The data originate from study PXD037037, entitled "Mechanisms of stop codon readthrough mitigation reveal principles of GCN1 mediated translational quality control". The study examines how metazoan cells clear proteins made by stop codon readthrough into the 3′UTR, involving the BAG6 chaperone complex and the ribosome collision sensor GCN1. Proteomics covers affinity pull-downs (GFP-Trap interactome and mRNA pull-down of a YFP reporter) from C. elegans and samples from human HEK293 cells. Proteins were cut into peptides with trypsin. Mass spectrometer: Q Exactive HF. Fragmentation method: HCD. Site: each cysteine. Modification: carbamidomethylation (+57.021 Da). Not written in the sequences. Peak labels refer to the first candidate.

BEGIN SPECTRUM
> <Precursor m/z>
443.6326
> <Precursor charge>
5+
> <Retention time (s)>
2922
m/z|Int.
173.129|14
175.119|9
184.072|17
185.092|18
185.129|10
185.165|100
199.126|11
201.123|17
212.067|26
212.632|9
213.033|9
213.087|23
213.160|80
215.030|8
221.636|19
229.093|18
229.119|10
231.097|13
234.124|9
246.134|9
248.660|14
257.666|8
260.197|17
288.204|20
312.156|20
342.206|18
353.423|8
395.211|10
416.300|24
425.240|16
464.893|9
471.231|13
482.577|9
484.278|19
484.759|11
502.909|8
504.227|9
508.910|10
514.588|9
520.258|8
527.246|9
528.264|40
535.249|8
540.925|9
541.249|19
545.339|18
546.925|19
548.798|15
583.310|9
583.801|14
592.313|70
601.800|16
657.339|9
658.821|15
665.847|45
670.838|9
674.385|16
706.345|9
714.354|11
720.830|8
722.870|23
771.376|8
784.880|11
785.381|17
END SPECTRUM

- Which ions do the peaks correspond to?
  416.300 → y3
545.339 → y4
674.385 → y5
484.278 → y7^2
548.798 → y8^2
592.313 → y9^2
395.211 → y9^3
665.847 → y10^2
722.870 → y11^2
520.258 → y12^3
213.160 → b2
342.206 → b3
583.310 → y9-18^2
583.801 → y9-17^2
657.339 → y10-17^2
714.354 → y11-17^2
771.376 → y12-17^2
425.240 → b4-18
185.165 → a2
173.129 → TV-28 internal
201.123 → TV internal
213.087 → ET-18 internal
229.093 → NN internal
229.119 → VE internal
231.097 → ET internal

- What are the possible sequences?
  LVETVNNNFSERHEEIRK
Confidence: 0.99
Next best: none found